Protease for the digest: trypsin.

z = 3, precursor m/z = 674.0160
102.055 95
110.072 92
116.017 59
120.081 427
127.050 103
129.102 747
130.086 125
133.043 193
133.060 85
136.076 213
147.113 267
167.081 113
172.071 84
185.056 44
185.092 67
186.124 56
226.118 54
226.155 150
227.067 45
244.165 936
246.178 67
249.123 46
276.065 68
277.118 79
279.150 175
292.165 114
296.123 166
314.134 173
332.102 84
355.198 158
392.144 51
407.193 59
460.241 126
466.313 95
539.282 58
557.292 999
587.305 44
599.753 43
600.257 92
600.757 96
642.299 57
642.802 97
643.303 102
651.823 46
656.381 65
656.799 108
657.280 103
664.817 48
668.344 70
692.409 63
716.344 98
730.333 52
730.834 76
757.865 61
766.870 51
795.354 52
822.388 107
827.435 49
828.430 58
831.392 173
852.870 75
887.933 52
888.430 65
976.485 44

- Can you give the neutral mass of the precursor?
  Using (m/z − 1.00728) × 3, the mass is 2019.026 Da.

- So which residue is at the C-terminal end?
  Lysine, K.

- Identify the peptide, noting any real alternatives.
  * RLPVPEAGSHEEETELVK (99%)

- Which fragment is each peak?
  102.055 = immonium E; 110.072 = immonium H; 129.102 = y1-H2O; 130.086 = y1-NH3; 147.113 = y1; 246.178 = y2; 466.313 = b4; 587.305 = b11^2+; 643.303 = b12-NH3^2+; 651.823 = b12^2+; 664.817 = y12^2+; 668.344 = prec-NH3^3+; 692.409 = b6; 716.344 = b13^2+; 757.865 = b14-H2O^2+; 766.870 = b14^2+; 822.388 = b15-H2O^2+; 831.392 = b15^2+; 887.933 = b16^2+; 888.430 = b16^2+ 13C; 976.485 = y8

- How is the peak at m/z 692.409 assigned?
  You are looking at b6 at m/z 692.409, which corresponds to the first 6 residues (RLPVPE), charge 1+.